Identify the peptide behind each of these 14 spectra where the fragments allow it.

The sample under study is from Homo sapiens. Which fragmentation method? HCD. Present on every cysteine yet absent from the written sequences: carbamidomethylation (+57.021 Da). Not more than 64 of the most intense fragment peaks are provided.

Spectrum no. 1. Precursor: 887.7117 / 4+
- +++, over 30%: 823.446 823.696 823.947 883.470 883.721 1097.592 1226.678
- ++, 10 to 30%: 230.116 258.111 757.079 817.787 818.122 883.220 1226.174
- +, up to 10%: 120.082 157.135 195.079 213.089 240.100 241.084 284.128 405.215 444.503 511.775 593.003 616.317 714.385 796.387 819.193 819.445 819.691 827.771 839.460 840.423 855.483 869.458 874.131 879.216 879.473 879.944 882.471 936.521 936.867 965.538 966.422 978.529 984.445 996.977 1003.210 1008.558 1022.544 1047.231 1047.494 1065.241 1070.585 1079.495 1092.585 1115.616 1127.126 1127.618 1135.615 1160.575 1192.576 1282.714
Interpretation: QEPGENSEILPTLKYVRPGGGFVPNFQLFEKG - low, 60%
Neutral mass: 3546.818 Da
Annotated peaks: 1070.585 = y19^2 | 1127.126 = y20^2 | 1226.174 = y22^2 | 817.787 = y22^3 | 1282.714 = y23^2 | 855.483 = y23^3 | 1003.210 = y27^3 | 1065.241 = y29^3 | 1097.592 = y30^3 | 823.446 = y30^4 | 258.111 = b2 | 984.445 = b9 | 240.100 = b2-H2O | 241.084 = b2-NH3 | 966.422 = b9-H2O | 230.116 = a2 | 883.220 = parent-H2O^4 | 883.470 = parent-NH3^4 | 284.128 = internal-EPG | 405.215 = internal-FEK | 120.082 = imm(F) | 818.122 = y22^3+i | 823.696 = y30^4+i | 823.947 = y30^4+2i | 883.721 = parent-NH3^4+i | 1226.678 = y22^2+i

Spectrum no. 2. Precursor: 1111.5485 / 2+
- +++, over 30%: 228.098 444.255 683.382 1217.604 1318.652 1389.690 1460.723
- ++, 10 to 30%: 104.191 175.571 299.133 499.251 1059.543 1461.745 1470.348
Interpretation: SASASLSSAAATGTSTSTPAAPTAR - high, 90%
Elemental formula: C89H152N28O38
Backbone bonds with an ion: 7 of 24
Neutral mass: 2221.082 Da
Annotated peaks: 444.255 = y4 | 683.382 = y7 | 1059.543 = y11 | 1217.604 = y13 | 1318.652 = y14 | 1389.690 = y15 | 1460.723 = y16 | 228.098 = b3-H2O | 299.133 = b4-H2O | 499.251 = b6-H2O

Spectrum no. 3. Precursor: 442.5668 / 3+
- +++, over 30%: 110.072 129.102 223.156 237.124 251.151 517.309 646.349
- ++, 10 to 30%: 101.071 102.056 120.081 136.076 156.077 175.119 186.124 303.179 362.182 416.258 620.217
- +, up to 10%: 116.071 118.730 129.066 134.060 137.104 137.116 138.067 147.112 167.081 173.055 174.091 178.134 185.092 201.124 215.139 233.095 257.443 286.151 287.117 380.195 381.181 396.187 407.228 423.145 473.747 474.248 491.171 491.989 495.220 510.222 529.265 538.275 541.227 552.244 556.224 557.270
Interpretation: HLEN[Deamidated]GKETLQR - very high, 99%
Elemental formula: C55H92N18O20
Backbone bonds with an ion: 9 of 10
Neutral mass: 1324.679 Da
Annotated peaks: 175.119 = y1 | 303.179 = y2 | 416.258 = y3 | 517.309 = y4 | 646.349 = y5 | 473.747 = y8^2 | 538.275 = y9^2 | 251.151 = b2 | 380.195 = b3 | 495.220 = b4 | 552.244 = b5 | 286.151 = y2-NH3 | 407.228 = y7-H2O^2 | 529.265 = y9-H2O^2 | 362.182 = b3-H2O | 396.187 = b7-H2O^2 | 223.156 = a2 | 173.055 = internal-N[Deamidated]G | 186.124 = internal-GK | 215.139 = internal-TL | 101.071 = imm(Q) | 102.056 = imm(E) | 110.072 = imm(H) | 474.248 = y8^2+i

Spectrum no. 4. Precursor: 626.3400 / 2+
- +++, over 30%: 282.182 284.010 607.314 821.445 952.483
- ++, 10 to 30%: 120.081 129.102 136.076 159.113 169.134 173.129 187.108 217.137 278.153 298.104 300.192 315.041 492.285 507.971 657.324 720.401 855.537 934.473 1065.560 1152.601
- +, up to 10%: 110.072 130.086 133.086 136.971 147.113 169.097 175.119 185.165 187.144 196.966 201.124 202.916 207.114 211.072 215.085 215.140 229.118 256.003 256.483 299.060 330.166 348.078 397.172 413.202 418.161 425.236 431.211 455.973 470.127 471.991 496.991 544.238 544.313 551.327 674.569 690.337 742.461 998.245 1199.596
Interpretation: VSLMTLDTIMK - very high, 99%
Elemental formula: C54H98N12O17S2
Backbone bonds with an ion: 9 of 10
Neutral mass: 1250.665 Da
Annotated peaks: 147.113 = y1 | 278.153 = y2 | 492.285 = y4 | 607.314 = y5 | 720.401 = y6 | 821.445 = y7 | 952.483 = y8 | 1065.560 = y9 | 1152.601 = y10 | 187.108 = b2 | 300.192 = b3 | 129.102 = y1-H2O | 130.086 = y1-NH3 | 934.473 = y8-H2O | 169.097 = b2-H2O | 282.182 = b3-H2O | 159.113 = a2 | 173.129 = internal-SL-CO | 187.144 = internal-TL-CO | 201.124 = internal-SL | 215.140 = internal-TL | 229.118 = internal-LD | 330.166 = internal-TLD | 431.211 = internal-TLDT

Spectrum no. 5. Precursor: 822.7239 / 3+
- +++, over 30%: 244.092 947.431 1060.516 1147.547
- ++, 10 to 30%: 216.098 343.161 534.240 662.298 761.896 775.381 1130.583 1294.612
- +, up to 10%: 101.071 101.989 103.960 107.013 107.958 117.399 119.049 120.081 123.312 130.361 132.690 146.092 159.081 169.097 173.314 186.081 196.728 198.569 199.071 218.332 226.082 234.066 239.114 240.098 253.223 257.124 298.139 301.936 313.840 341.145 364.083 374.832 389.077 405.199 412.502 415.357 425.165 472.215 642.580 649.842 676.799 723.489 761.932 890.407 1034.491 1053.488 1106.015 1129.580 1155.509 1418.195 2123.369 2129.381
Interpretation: [Acetyl]-MGNKNEVNDKFSIGDLQEEEK - high, 85%
Elemental formula: C103H164N28O40S
Backbone bonds with an ion: 9 of 20
Neutral mass: 2465.150 Da
Annotated peaks: 405.199 = y3 | 534.240 = y4 | 662.298 = y5 | 775.381 = y6 | 890.407 = y7 | 947.431 = y8 | 1060.516 = y9 | 1147.547 = y10 | 1294.612 = y11 | 1155.509 = b10-NH3 | 216.098 = internal-NE-CO | 226.082 = internal-NE-H2O | 244.092 = internal-NE | 343.161 = internal-NEV | 101.071 = imm(Q) | 120.081 = imm(F)

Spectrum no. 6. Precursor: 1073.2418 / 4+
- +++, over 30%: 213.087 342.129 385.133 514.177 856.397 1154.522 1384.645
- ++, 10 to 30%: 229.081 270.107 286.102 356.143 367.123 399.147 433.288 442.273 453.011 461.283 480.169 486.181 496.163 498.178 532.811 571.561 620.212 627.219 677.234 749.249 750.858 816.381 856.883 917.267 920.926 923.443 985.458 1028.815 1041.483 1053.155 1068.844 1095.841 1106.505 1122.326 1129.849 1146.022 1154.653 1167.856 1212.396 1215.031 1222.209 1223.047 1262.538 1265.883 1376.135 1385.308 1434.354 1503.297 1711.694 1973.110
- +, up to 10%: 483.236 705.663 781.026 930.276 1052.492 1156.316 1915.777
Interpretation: [Acetyl]-ADGPDEYDTEAGCVPLLHPEEIKPQSHYNHGYGEPLGR - low, 60%
Neutral mass: 4288.938 Da
Annotated peaks: 442.273 = y4 | 856.397 = y15^2 | 229.081 = b2 | 286.102 = b3 | 498.178 = b5 | 627.219 = b6 | 1146.022 = y20-NH3^2 | 480.169 = b5-H2O

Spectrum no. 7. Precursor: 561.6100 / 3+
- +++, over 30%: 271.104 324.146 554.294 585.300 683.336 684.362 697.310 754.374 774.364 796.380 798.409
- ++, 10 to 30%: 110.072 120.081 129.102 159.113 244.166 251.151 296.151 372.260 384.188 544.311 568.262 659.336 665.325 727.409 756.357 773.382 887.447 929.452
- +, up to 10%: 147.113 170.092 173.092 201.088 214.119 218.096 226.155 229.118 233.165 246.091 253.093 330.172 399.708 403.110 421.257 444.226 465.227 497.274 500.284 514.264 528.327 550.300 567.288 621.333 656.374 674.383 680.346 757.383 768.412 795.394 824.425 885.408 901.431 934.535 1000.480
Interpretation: ERVEAVNMAEGIIHD - very high, 99%
Elemental formula: C70H115N21O25S
Backbone bonds with an ion: 10 of 14
Neutral mass: 1681.808 Da
Annotated peaks: 271.104 = y2 | 384.188 = y3 | 497.274 = y4 | 554.294 = y5 | 683.336 = y6 | 754.374 = y7 | 885.408 = y8 | 514.264 = b4 | 585.300 = b5 | 684.362 = b6 | 798.409 = b7 | 399.708 = b7^2 | 929.452 = b8 | 465.227 = b8^2 | 1000.480 = b9 | 253.093 = y2-H2O | 665.325 = y6-H2O | 567.288 = b5-H2O | 656.374 = a6 | 173.092 = internal-EA-CO | 201.088 = internal-EA | 214.119 = internal-VN | 218.096 = internal-NM-CO | 229.118 = internal-VE | 246.091 = internal-NM | 251.151 = internal-IH | 421.257 = internal-GIIH | 110.072 = imm(H)

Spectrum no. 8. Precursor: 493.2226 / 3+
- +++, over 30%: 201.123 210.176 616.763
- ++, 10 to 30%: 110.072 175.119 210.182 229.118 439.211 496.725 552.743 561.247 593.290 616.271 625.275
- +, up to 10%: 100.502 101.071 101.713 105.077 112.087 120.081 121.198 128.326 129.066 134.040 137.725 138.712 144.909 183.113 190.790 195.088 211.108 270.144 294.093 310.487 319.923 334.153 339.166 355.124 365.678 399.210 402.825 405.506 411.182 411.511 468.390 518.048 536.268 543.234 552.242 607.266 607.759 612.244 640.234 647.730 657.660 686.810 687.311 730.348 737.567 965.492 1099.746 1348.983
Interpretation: DLQEDFHGHSHR - very high, 99%
Elemental formula: C62H88N22O21
Backbone bonds with an ion: 9 of 11
Neutral mass: 1476.646 Da
Annotated peaks: 175.119 = y1 | 399.210 = y3 | 536.268 = y4 | 593.290 = y5 | 730.348 = y6 | 365.678 = y6^2 | 439.211 = y7^2 | 496.725 = y8^2 | 561.247 = y9^2 | 625.275 = y10^2 | 229.118 = b2 | 552.242 = y9-H2O^2 | 616.271 = y10-H2O^2 | 616.763 = y10-NH3^2 | 211.108 = b2-H2O | 339.166 = b3-H2O | 201.123 = a2 | 195.088 = internal-HG | 101.071 = imm(Q) | 110.072 = imm(H) | 112.087 = imm(R-NH3) | 120.081 = imm(F) | 552.743 = y9-H2O^2+i

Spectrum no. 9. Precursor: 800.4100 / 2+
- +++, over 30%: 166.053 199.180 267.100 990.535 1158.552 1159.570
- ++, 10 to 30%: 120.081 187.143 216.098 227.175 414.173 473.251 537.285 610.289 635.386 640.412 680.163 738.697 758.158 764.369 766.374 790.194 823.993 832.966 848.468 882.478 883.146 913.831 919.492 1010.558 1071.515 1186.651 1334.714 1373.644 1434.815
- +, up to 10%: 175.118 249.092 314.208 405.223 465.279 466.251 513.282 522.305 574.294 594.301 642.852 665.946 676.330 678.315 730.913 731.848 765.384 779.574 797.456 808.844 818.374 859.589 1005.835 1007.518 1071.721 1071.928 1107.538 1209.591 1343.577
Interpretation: LLSQSGPVHAPVFTM[Oxidation] - very high, 99%
Elemental formula: C72H114N18O21S
Backbone bonds with an ion: 10 of 14
Neutral mass: 1598.805 Da
Annotated peaks: 166.053 = y1 | 267.100 = y2 | 414.173 = y3 | 610.289 = y5 | 818.374 = y7 | 1071.515 = y10 | 1158.552 = y11 | 1373.644 = y13 | 227.175 = b2 | 314.208 = b3 | 919.492 = b9 | 990.535 = b10 | 1186.651 = b12 | 249.092 = y2-H2O | 678.315 = y13-H2O^2 | 199.180 = a2 | 216.098 = internal-SQ | 405.223 = internal-PVHA | 120.081 = imm(F)

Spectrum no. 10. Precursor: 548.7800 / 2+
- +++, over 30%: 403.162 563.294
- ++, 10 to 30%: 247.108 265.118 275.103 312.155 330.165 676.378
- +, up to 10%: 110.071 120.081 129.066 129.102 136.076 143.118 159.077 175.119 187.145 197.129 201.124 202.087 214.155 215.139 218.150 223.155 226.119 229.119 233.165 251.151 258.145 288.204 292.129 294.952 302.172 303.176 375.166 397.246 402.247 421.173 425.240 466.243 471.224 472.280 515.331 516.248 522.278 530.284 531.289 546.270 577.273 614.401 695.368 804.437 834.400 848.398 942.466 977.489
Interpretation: EYQLPYQR - high, 90%
Elemental formula: C50H73N13O15
Backbone bonds with an ion: 6 of 7
Neutral mass: 1095.545 Da
Annotated peaks: 175.119 = y1 | 303.176 = y2 | 466.243 = y3 | 563.294 = y4 | 676.378 = y5 | 804.437 = y6 | 421.173 = b3 | 546.270 = y4-NH3 | 275.103 = b2-H2O | 403.162 = b3-H2O | 516.248 = b4-H2O | 265.118 = a2 | 292.129 = internal-YQ | 136.076 = imm(Y)

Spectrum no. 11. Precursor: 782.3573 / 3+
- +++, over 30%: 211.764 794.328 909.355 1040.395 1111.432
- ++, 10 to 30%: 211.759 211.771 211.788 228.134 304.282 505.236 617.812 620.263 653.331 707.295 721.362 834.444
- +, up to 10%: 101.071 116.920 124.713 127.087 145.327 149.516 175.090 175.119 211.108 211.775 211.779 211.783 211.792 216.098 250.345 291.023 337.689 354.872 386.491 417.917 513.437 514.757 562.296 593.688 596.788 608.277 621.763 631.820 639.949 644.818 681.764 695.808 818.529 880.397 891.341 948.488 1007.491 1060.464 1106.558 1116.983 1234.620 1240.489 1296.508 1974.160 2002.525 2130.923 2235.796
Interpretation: INADGHLINTGQAMDSSDNSER - very high, 99%
Elemental formula: C92H149N31O39S
Backbone bonds with an ion: 15 of 21
Neutral mass: 2344.050 Da
Annotated peaks: 175.119 = y1 | 505.236 = y4 | 620.263 = y5 | 707.295 = y6 | 794.328 = y7 | 909.355 = y8 | 1040.395 = y9 | 1111.432 = y10 | 1296.508 = y12 | 228.134 = b2 | 608.277 = b6 | 721.362 = b7 | 834.444 = b8 | 948.488 = b9 | 1106.558 = b11 | 1234.620 = b12 | 617.812 = b12^2 | 653.331 = b13^2 | 891.341 = y8-H2O | 211.108 = b2-NH3 | 644.818 = b13-NH3^2 | 216.098 = internal-NT | 101.071 = imm(Q)

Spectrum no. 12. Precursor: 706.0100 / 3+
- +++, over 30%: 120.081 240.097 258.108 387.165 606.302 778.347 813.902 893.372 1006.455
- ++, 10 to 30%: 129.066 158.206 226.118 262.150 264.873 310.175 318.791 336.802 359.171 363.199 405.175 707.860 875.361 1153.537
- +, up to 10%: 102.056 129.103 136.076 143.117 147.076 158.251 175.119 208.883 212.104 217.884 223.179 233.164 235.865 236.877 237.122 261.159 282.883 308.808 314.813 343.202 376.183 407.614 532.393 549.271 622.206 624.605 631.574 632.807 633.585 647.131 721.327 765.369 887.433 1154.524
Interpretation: PAVYFKEQFLDGDGWTSR - very high, 99%
Elemental formula: C98H138N24O29
Backbone bonds with an ion: 10 of 17
Neutral mass: 2115.008 Da
Annotated peaks: 175.119 = y1 | 262.150 = y2 | 363.199 = y3 | 549.271 = y4 | 606.302 = y5 | 721.327 = y6 | 778.347 = y7 | 893.372 = y8 | 1006.455 = y9 | 1153.537 = y10 | 875.361 = y8-H2O | 233.164 = internal-FL-CO | 240.097 = internal-EQ-H2O | 258.108 = internal-EQ | 261.159 = internal-FL | 376.183 = internal-FLD | 387.165 = internal-EQF-H2O | 405.175 = internal-EQF | 102.056 = imm(E) | 120.081 = imm(F) | 136.076 = imm(Y)

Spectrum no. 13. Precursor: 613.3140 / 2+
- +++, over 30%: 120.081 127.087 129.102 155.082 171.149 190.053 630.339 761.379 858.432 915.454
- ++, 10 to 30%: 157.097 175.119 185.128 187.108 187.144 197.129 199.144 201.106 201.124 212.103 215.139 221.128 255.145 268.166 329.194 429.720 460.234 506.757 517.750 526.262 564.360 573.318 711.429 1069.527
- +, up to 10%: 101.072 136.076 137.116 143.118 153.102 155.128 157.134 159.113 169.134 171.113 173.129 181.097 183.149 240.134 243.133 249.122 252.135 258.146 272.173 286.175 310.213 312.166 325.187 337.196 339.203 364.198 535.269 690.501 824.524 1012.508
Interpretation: [Carbamyl]-LGPGPMGLMGPR - very high, 99%
Elemental formula: C52H88N16O14S2
Backbone bonds with an ion: 11 of 11
Neutral mass: 1224.613 Da
Annotated peaks: 175.119 = y1 | 272.173 = y2 | 329.194 = y3 | 460.234 = y4 | 573.318 = y5 | 630.339 = y6 | 761.379 = y7 | 858.432 = y8 | 429.720 = y8^2 | 915.454 = y9 | 1012.508 = y10 | 506.757 = y10^2 | 1069.527 = y11 | 535.269 = y11^2 | 157.097 = b1 | 255.145 = y2-NH3 | 312.166 = y3-NH3 | 129.102 = a1 | 127.087 = internal-GP-CO | 143.118 = internal-GL-CO | 155.082 = internal-GP | 171.113 = internal-GL | 212.103 = internal-GPG | 252.135 = internal-PGP

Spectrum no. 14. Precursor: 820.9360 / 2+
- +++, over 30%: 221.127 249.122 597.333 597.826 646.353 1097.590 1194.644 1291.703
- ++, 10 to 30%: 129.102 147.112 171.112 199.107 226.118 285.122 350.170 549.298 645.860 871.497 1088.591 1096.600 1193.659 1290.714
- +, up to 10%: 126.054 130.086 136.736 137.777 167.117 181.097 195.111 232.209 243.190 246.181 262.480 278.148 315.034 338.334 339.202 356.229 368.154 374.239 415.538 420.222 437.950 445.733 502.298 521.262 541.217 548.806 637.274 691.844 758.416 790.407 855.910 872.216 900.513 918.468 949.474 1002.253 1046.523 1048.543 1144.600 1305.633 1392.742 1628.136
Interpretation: TFTPPPQ[Deamidated]LQQQQVK - very high, 99%
Elemental formula: C74H117N19O23
Backbone bonds with an ion: 10 of 13
Neutral mass: 1639.857 Da
Annotated peaks: 147.112 = y1 | 246.181 = y2 | 374.239 = y3 | 502.298 = y4 | 758.416 = y6 | 871.497 = y7 | 1097.590 = y9 | 549.298 = y9^2 | 1194.644 = y10 | 597.826 = y10^2 | 1291.703 = y11 | 646.353 = y11^2 | 1392.742 = y12 | 249.122 = b2 | 350.170 = b3 | 129.102 = y1-H2O | 130.086 = y1-NH3 | 356.229 = y3-H2O | 221.127 = a2 | 167.117 = internal-PP-CO | 171.112 = internal-TP-CO | 181.097 = internal-TP-H2O | 195.111 = internal-PP | 199.107 = internal-TP